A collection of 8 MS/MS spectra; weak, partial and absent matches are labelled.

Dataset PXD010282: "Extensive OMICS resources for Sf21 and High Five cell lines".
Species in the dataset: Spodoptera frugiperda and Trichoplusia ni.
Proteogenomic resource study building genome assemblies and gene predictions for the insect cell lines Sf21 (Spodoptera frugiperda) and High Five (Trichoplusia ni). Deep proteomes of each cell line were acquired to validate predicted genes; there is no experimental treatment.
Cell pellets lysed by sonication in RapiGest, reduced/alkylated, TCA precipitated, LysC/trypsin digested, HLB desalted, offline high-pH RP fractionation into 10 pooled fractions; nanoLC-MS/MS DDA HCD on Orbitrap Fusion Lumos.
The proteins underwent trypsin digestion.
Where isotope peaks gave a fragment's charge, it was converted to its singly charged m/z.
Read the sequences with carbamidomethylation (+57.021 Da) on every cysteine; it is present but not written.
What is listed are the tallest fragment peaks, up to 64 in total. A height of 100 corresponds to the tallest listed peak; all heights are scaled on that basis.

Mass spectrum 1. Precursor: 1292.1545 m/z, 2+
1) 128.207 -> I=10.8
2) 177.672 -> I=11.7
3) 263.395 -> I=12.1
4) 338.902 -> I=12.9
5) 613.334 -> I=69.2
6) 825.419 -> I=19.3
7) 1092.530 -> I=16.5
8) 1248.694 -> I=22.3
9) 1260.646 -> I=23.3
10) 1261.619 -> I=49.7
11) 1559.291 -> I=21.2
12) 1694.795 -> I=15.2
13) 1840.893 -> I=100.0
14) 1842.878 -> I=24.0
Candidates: {"TLGLQVEPGPSGANPAGPNPNPGPSGAK at M+2": "possible"}
Annotation: y7 = 613.334 | y12 = 1092.530 | y14 = 1260.646 | y21 = 1840.893

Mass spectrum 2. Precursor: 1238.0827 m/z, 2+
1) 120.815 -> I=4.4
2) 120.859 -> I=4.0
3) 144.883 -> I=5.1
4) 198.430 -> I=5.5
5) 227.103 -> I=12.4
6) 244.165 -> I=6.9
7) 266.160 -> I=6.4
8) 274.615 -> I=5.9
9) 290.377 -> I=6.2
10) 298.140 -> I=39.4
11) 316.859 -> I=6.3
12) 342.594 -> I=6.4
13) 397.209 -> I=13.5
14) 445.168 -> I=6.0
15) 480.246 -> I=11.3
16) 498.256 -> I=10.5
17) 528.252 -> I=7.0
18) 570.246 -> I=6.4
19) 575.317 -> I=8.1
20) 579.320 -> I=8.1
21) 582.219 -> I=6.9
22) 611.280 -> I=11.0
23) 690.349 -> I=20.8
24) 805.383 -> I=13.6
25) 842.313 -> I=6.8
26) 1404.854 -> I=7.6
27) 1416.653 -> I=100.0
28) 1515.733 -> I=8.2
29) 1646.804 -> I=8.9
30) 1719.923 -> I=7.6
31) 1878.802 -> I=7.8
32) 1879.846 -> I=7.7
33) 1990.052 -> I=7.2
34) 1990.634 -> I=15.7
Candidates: {"SLPEAVMTMVPEAWQN(+0.98)DVTMPK": "probable"}
Precursor error: -0.9 ppm
Order not fixed by the main ion series: S1-A5, V6-M9, P11-Q15, V18-M20, P21-K22
Annotation: internal PE = 227.103 | y2 = 244.165 | internal PEA = 298.140 | internal PEAV = 397.209 | b5-H2O = 480.246 | b5 = 498.256 | internal PEAVM = 528.252 | y5 = 575.317 | b6-H2O = 579.320 | y6 = 690.349 | y7 = 805.383 | y12 = 1416.653 | y13 = 1515.733

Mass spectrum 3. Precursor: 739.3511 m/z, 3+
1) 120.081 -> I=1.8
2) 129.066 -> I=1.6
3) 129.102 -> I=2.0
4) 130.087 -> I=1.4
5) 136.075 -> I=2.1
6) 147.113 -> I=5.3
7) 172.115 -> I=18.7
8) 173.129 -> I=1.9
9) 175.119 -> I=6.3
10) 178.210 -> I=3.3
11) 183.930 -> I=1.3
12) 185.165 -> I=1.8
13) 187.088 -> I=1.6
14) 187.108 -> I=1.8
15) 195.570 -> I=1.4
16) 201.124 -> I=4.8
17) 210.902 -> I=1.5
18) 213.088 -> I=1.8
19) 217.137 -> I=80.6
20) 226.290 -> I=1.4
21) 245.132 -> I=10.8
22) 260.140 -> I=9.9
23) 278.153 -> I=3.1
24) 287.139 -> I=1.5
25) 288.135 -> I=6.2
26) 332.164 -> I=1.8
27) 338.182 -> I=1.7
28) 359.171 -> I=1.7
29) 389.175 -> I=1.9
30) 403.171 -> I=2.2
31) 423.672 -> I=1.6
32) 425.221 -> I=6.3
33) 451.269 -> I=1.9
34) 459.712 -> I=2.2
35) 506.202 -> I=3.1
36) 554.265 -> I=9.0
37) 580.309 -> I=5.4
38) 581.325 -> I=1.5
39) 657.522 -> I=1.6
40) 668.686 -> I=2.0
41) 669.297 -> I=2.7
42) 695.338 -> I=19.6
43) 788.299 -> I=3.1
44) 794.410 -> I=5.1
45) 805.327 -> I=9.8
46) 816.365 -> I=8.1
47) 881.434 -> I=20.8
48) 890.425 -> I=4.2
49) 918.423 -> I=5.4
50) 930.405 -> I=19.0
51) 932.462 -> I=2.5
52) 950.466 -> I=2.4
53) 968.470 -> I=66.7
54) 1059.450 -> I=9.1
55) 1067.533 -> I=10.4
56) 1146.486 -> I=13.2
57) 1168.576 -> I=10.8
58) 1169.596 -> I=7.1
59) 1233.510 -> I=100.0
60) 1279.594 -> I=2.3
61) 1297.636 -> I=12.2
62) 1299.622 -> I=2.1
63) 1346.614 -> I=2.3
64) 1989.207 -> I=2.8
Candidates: {"TWAM(+15.99)ANNIETVSSVDEIYR at M+1": "confident"}
Source protein: COP9 signalosome complex subunit 5 (LOC113506680, A0A7E5WWT4)
Organism: Trichoplusia ni
Order not fixed by the main ion series: T1-W2, A5-N7
Annotation: imm(Y) = 136.075 | y1 = 175.119 | a2 = 260.140 | b2 = 288.135 | y2 = 338.182 | b3 = 359.171 | y3 = 451.269 | b4 = 506.202 | y4 = 580.309 | y5 = 695.338 | b7-NH3 = 788.299 | y6 = 794.410 | b7 = 805.327 | y7 = 881.434 | a8 = 890.425 | b8 = 918.423 | y8-H2O = 950.466 | y8 = 968.470 | y9 = 1067.533 | y10 = 1168.576 | y11-H2O = 1279.594 | y11 = 1297.636

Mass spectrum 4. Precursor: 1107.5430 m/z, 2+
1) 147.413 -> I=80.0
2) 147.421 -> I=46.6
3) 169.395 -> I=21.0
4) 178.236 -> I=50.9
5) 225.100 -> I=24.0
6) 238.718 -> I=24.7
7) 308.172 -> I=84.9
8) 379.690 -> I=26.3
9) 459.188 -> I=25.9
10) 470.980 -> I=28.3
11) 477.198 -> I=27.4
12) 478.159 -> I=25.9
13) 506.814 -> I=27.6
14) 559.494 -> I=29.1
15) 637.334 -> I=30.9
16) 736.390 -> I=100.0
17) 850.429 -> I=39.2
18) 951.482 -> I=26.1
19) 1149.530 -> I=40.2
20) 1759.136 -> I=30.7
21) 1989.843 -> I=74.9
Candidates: {"VAHSELYADYLTNPYSEIK at M+1": "probable"}
Source protein: Golgi-specific brefeldin A-resistance guanine nucleotide exchange factor 1 (LOC113503891, A0A7E5WNB1)
Organism: Trichoplusia ni
Order not fixed by the main ion series: V1-H3, S4-L6, Y7-Y10, P14-K19
Annotation: b3 = 308.172 | internal PYSE = 477.198 | b6 = 637.334 | y6 = 736.390 | y7 = 850.429 | y8 = 951.482 | b10 = 1149.530

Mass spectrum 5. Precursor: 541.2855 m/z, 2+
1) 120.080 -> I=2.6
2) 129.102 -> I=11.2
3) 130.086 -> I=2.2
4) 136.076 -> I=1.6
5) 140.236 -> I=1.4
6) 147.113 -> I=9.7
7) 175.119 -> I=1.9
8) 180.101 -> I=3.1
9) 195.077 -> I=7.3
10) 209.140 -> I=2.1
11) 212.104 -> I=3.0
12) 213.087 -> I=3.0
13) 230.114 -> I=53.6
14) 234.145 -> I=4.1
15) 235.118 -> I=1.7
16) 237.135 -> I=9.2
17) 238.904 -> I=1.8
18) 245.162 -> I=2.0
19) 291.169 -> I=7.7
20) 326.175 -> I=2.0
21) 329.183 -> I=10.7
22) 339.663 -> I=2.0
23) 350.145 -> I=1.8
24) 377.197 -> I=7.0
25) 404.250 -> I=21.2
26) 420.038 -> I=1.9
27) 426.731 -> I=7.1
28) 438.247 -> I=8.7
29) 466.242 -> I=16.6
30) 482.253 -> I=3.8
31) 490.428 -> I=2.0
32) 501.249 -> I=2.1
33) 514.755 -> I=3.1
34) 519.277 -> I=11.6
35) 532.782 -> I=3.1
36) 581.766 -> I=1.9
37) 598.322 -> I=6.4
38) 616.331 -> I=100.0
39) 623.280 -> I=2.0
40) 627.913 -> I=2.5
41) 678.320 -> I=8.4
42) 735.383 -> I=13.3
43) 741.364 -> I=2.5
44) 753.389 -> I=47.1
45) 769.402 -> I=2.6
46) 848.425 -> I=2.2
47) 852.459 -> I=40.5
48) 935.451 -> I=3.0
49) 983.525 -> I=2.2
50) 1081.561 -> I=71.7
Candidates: {"TQVHPDLGSK": "confident"}
Precursor error: +0.1 ppm
Order not fixed by the main ion series: T1-Q2
Annotation: y1-H2O = 129.102 | y1-NH3 = 130.086 | y1 = 147.113 | internal VH-CO = 209.140 | b2-H2O = 212.104 | b2-NH3 = 213.087 | b2 = 230.114 | y2 = 234.145 | internal HP = 235.118 | internal VH = 237.135 | y3 = 291.169 | b3 = 329.183 | b6++ = 339.663 | internal HPD = 350.145 | y7++ = 377.197 | y4 = 404.250 | y8++ = 426.731 | a4 = 438.247 | b4 = 466.242 | y9-NH3++ = 482.253 | y5 = 519.277 | y6-H2O = 598.322 | y6 = 616.331 | b6 = 678.320 | y7-H2O = 735.383 | y7 = 753.389 | b8 = 848.425 | y8 = 852.459 | b9 = 935.451 | precursor = 1081.561

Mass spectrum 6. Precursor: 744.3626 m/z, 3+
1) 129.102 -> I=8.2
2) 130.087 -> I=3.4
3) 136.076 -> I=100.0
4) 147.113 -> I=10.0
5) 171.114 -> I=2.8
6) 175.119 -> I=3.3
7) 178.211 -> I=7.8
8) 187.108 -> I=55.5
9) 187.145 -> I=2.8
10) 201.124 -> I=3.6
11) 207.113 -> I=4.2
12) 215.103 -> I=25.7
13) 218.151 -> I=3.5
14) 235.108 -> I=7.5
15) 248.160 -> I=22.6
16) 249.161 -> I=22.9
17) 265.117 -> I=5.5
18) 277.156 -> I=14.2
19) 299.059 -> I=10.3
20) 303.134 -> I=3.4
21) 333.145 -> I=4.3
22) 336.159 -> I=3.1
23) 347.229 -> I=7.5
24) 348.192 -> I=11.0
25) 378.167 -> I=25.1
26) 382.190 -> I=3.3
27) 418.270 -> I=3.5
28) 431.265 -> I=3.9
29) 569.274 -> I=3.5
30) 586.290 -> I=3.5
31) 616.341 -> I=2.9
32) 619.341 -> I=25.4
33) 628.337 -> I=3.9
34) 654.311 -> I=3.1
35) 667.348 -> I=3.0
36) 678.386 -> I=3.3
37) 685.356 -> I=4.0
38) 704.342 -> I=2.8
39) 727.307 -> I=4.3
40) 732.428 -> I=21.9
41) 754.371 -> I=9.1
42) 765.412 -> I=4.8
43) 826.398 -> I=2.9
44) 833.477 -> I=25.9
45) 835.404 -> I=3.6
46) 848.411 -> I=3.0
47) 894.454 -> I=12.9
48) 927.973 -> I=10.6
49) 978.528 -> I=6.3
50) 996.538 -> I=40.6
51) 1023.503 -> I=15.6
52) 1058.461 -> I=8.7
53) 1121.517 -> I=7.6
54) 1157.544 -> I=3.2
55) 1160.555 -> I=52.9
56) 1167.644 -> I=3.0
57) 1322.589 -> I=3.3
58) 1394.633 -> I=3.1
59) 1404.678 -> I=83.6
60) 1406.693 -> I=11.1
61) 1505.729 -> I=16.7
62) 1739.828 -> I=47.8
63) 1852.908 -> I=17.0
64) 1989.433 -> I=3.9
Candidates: {"DVYLAYTPFHEESPYAVTK at M+1": "confident"}
Order not fixed by the main ion series: D1-V2, A5-Y6, P14-Y15
Annotation: y1-H2O = 129.102 | y1-NH3 = 130.087 | imm(Y) = 136.076 | y1 = 147.113 | internal AV = 171.114 | a2 = 187.108 | y4-NH3++ = 201.124 | internal AY-CO = 207.113 | b2 = 215.103 | internal AY = 235.108 | y2 = 248.160 | internal YL-CO = 249.161 | internal YT = 265.117 | internal YL = 277.156 | y3 = 347.229 | internal YLA = 348.192 | b3 = 378.167 | internal PFH = 382.190 | y4 = 418.270 | y11++ = 654.311 | y6 = 678.386 | internal PFHEES = 727.307 | y7 = 765.412 | b7 = 826.398 | y8 = 894.454 | y9 = 1023.503 | y10 = 1160.555 | y12 = 1404.678 | y13 = 1505.729 | y15 = 1739.828 | y16 = 1852.908

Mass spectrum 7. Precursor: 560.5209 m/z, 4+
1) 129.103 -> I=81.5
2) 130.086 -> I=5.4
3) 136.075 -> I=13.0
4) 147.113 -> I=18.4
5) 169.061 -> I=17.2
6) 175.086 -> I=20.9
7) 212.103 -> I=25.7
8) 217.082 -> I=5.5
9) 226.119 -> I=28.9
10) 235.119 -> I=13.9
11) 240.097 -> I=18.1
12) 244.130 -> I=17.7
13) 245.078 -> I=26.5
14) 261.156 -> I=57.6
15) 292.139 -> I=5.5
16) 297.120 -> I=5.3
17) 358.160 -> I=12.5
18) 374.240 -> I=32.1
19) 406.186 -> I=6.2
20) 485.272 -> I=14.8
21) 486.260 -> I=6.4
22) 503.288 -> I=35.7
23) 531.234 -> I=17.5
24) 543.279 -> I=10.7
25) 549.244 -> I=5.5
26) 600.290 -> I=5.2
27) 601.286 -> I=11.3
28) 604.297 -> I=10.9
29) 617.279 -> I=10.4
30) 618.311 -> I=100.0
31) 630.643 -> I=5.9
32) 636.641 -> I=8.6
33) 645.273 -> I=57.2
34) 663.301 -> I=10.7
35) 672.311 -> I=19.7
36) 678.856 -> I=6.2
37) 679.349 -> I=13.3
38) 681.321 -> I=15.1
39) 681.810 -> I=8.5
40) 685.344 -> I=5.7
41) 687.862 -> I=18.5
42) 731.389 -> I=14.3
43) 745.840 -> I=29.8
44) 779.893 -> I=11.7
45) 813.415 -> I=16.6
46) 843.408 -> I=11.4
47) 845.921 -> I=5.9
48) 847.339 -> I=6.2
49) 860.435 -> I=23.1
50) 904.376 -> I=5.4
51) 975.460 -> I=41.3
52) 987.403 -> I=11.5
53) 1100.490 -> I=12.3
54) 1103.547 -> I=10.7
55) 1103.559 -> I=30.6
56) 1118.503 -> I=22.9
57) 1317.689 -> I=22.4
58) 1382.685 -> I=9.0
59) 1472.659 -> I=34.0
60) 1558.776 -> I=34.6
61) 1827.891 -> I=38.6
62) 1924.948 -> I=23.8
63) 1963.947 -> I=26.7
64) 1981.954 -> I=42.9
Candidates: {"EGAGPHNW(+15.99)GTLKDEIDELNK": "likely"}
Annotation: y1-H2O = 129.103 | y1-NH3 = 130.086 | y1 = 147.113 | b2-H2O = 169.061 | internal DE-CO = 217.082 | internal AGP = 226.119 | internal PH = 235.119 | b3-H2O = 240.097 | y2-NH3 = 244.130 | internal DE = 245.078 | y2 = 261.156 | internal GPH = 292.139 | b4-H2O = 297.120 | internal DEI = 358.160 | y3 = 374.240 | internal GPHN = 406.186 | y4-H2O = 485.272 | y4-NH3 = 486.260 | y4 = 503.288 | b6-H2O = 531.234 | y9-H2O++ = 543.279 | b6 = 549.244 | y5-H2O = 600.290 | y5-NH3 = 601.286 | y5 = 618.311 | b7-H2O = 645.273 | y12-H2O++ = 678.856 | y12-NH3++ = 679.349 | b13-H2O++ = 681.321 | b13-NH3++ = 681.810 | y12++ = 687.862 | y6 = 731.389 | b14-H2O++ = 745.840 | y13-H2O++ = 779.893 | y7-NH3 = 843.408 | y14++ = 845.921 | b8-H2O = 847.339 | y7 = 860.435 | b9-H2O = 904.376 | y8 = 975.460 | y9 = 1103.559 | b11-H2O = 1118.503 | y11 = 1317.689 | y13-H2O = 1558.776 | y15 = 1827.891 | y16 = 1924.948 | y17-H2O = 1963.947 | y17 = 1981.954

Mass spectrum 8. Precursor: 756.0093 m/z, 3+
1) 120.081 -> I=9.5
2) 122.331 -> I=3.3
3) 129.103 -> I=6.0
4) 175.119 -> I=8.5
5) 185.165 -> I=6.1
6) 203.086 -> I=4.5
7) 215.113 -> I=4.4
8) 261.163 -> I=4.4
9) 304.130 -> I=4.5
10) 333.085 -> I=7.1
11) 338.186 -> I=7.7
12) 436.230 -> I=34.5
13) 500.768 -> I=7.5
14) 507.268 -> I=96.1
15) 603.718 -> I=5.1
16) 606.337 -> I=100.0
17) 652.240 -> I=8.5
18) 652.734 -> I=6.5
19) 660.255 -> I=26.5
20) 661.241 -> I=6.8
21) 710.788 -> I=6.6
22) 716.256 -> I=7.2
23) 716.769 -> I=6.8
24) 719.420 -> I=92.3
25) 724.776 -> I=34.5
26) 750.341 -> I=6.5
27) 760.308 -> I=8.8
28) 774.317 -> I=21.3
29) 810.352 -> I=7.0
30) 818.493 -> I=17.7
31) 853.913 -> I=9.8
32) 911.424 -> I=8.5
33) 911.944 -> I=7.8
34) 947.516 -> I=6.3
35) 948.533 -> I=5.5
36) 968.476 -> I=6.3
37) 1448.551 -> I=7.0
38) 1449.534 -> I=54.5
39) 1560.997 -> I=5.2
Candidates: {"DGCLNHIEENDEVLVAGFGR, carrying a sodium ion in place of a proton (+21.982 Da) at an undetermined site": "probable"}
Annotation: imm(F) = 120.081 | y1 = 175.119 | y2-NH3 = 215.113 | b3 = 333.085 | y4 = 436.230 | y5 = 507.268 | y6 = 606.337 | b11++ = 660.255 | b12-NH3++ = 716.256 | y7 = 719.420 | b12++ = 724.776 | precursor-NH3+++ = 750.341 | b13++ = 774.317 | b7 = 810.352 | y8 = 818.493 | y15++ = 853.913 | y9 = 947.516 | b12 = 1448.551